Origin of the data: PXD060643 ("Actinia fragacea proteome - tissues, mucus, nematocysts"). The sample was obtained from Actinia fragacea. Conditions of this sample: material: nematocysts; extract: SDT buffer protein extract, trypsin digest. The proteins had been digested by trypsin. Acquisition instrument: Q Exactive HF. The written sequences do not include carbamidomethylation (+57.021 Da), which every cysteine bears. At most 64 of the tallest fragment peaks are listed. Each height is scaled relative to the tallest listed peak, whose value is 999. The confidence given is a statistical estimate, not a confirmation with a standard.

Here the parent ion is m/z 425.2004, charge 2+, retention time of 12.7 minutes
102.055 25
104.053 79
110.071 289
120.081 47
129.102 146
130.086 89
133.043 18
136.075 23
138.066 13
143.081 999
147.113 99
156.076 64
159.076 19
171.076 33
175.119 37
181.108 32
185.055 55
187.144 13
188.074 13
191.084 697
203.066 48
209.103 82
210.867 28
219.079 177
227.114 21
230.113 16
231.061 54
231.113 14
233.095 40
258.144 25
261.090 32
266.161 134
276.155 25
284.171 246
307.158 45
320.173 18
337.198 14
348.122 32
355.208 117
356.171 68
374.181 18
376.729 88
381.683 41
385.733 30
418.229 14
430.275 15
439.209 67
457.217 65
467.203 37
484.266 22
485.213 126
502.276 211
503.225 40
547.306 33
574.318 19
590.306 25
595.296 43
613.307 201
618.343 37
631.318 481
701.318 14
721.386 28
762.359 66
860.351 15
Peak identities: immonium E 102.055, immonium M 104.053, immonium H 110.071, immonium F 120.081, y1-H2O 129.102, y1-NH3 130.086, y1 147.113, int(AH-CO) 181.108, a2 191.084, int(AH) 209.103, b2 219.079, int(ME-CO) 233.095, int(ME) 261.090, y2-H2O 266.161, y2 284.171, y5-H2O++ 307.158, y3-H2O 337.198, b3 348.122, y3 355.208, int(FAH) 356.171, y6++ 381.683, y4-H2O 484.266, int(EFAH) 485.213, y4 502.276, y5-H2O 613.307, y5 631.318, y6 762.359
Hits: {"SMEFAHK": "very strong"}
PTMs: none
Elemental formula: C37H56N10O11S
Calculated monoisotopic mass: 848.3851 Da
Error: +1.4 ppm
Bonds covered: 6 of 6